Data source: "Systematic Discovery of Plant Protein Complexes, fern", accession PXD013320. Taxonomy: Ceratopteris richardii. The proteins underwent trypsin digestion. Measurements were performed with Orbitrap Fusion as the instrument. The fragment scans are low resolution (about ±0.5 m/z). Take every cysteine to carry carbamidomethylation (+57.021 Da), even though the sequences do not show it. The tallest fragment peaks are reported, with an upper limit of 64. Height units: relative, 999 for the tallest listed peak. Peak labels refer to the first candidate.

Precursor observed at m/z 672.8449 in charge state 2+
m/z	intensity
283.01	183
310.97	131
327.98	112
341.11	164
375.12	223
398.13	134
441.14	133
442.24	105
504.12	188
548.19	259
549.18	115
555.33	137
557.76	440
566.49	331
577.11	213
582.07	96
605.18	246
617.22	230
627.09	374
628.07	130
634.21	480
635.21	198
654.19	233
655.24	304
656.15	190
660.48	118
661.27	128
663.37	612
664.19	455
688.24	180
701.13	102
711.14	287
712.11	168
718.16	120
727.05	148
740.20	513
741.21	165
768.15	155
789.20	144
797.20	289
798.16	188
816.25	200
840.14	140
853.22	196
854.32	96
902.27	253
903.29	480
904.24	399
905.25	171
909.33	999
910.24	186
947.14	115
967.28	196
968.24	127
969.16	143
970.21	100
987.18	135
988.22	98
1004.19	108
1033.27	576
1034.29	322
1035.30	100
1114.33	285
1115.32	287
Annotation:
y5: 605.18
y6 +L: 718.16
b4: 441.14
b6 +GE: 627.09
b7 +L: 740.20
b8 +L: 853.22
p-H2O²⁺: 663.37
b6 isotope: 628.07
b7 isotope: 741.21
b8 isotope: 854.32
Match: DVEPGELLMVSR - 90%
Elemental formula: C57H97N15O20S; Theoretical neutral mass: 1343.6755 Da; Precursor mass error: -0.2 ppm; Share of listed intensity explained: 17%; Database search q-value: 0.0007; Observed mass: 1343.675 Da; Order not shown by the fragments: D1-P4, G5-E6, M9-R12